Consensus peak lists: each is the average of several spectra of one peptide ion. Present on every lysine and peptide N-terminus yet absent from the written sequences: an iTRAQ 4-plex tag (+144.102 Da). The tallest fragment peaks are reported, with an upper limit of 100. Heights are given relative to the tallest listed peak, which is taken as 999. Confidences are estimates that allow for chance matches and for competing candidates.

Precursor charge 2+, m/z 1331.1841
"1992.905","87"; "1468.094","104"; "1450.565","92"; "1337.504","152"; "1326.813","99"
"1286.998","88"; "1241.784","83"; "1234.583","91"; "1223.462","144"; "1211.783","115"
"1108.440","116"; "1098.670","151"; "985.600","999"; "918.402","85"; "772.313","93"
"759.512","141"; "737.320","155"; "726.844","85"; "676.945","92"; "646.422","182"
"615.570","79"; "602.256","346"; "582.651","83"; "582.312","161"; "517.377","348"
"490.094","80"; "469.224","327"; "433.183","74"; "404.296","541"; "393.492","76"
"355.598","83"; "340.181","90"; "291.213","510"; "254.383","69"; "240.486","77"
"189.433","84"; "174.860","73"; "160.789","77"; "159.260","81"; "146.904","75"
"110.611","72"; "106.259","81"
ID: NDNNYNNDDNIIIPEIEILK
Confidence: 0.99
PTMs: only the fixed ones; Chemical formula: C110[13C]6H185N29[15N]2O40; Intensity explained: 66%
Peak labels: {"y1": 291.213, "int IPE": 340.181, "y2": 404.296, "int PEIE": 469.224, "y3": 517.377, "int PEIEI": 582.312, "b4": 602.256, "y4": 646.422, "y5": 759.512, "y7": 985.600, "y8": 1098.670, "b8": 1108.440, "y9": 1211.783, "b9": 1223.462, "b10": 1337.504, "b11": 1450.565}

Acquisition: Sample organism: Plasmodium falciparum. How were the ions fragmented? By HCD.